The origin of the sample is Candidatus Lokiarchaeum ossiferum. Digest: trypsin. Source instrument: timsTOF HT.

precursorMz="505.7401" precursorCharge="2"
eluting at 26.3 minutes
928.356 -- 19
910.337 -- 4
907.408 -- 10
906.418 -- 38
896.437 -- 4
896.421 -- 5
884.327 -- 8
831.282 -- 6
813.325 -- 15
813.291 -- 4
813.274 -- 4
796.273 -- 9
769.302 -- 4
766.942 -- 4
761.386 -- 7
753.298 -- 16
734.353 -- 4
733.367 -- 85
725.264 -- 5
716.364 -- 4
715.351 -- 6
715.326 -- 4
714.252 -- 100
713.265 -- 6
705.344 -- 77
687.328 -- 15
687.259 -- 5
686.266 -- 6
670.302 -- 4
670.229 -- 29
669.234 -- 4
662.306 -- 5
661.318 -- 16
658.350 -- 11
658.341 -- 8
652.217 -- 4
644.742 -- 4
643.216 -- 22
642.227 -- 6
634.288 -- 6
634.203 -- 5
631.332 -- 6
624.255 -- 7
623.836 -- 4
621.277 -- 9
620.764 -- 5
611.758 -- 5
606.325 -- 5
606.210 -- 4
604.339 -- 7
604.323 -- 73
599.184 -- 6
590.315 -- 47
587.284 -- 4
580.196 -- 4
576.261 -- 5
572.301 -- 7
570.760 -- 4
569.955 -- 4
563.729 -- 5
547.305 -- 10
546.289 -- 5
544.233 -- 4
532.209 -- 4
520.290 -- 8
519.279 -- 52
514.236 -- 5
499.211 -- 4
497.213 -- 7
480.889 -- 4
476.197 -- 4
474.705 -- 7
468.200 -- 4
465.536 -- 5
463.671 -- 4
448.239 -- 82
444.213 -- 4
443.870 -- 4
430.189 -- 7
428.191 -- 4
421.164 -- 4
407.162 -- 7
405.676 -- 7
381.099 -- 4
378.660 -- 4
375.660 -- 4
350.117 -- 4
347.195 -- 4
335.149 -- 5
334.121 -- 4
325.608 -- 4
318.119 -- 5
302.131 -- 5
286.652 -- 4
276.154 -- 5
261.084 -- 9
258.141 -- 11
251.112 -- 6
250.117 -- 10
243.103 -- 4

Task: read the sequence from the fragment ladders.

The precursor at m/z 505.7401, charge 2+, has a neutral mass of 1009.466 Da.

y series, read from the C-terminus, starting from water plus a proton (19.018):
y2 335.149: +316.131 = possibly C(+57.02) + R
y3 448.239: +113.090 = L/I
y4 547.305: +99.066 = V
y5 604.323: +57.018 = G
y6 733.367: +129.044 = E
y7 896.437: +163.070 = Y
Step from the final y ion to the whole peptide (MH+): 114.04 = N

These steps get as far as NYEGVL<gap 316.131>, leaving the gaps open. Mass does not tell L from I, so L stands for either.

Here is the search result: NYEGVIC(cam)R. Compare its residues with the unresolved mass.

316.131 Da is C(cam)R, whose residues add up to 316.132.
Whole peptide: calculated 1009.465 Da, measured 1009.466.

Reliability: 0.99
Assigned peaks:
- y2, 335.149
- y3, 448.239
- y4, 547.305
- y5, 604.323
- y6, 733.367
- y7, 896.437
- b3, 407.162
- y2-NH3, 318.119
- y6-H2O, 715.351
- b2-NH3, 261.084
- a2, 250.117